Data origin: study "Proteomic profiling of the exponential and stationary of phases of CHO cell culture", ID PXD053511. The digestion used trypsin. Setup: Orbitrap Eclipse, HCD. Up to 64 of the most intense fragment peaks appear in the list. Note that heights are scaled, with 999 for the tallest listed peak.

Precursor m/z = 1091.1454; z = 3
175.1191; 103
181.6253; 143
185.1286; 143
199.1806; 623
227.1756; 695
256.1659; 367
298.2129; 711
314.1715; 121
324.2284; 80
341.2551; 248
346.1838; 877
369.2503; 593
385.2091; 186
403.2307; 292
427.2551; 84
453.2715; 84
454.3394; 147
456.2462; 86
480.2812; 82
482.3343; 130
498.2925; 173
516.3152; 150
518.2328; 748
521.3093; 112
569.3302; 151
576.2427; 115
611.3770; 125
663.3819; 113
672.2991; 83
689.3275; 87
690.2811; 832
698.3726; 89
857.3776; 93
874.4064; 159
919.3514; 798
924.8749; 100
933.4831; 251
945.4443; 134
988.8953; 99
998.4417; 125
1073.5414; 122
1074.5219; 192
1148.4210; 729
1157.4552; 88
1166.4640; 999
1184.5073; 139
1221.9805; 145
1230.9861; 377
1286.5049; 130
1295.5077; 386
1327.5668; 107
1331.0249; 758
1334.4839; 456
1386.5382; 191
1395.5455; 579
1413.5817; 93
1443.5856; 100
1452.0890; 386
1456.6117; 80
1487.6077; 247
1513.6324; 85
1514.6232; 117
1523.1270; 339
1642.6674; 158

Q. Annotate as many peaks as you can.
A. y1 = 175.1191, internal-LA = 185.1286, a2 = 199.1806, b2 = 227.1756, internal-LAA = 256.1659, b3 = 298.2129, internal-ALE = 314.1715, a4 = 341.2551, y4 = 346.1838, b4 = 369.2503, internal-AALE = 385.2091, a5 = 454.3394, b5 = 482.3343, y6 = 518.2328, b6 = 611.3770, y8 = 690.2811, y11 = 919.3514, y21++ = 988.8953, y14 = 1148.4210, y24-H2O++ = 1157.4552, y24++ = 1166.4640, y25-H2O++ = 1221.9805, y25++ = 1230.9861, y26-H2O++ = 1286.5049, y26++ = 1295.5077, y27++ = 1331.0249, y16 = 1334.4839, y28-H2O++ = 1386.5382, y28++ = 1395.5455, y29-NH3++ = 1443.5856, y29++ = 1452.0890, y30++ = 1487.6077, y31-NH3++ = 1514.6232, y31++ = 1523.1270

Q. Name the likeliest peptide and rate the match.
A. LLAALEAEEPEEERELDADGGDGGDGDGDGGGR (0.99)

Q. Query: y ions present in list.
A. y1, y4, y6, y8, y11, y14, y16, y21, y24, y25, y26, y27, y28, y29, y30 and y31.

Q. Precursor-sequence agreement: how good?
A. The theoretical value, m/z 1091.1417, yields a relative error of +3.4 ppm.

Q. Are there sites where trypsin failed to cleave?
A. 1 missed, following R14.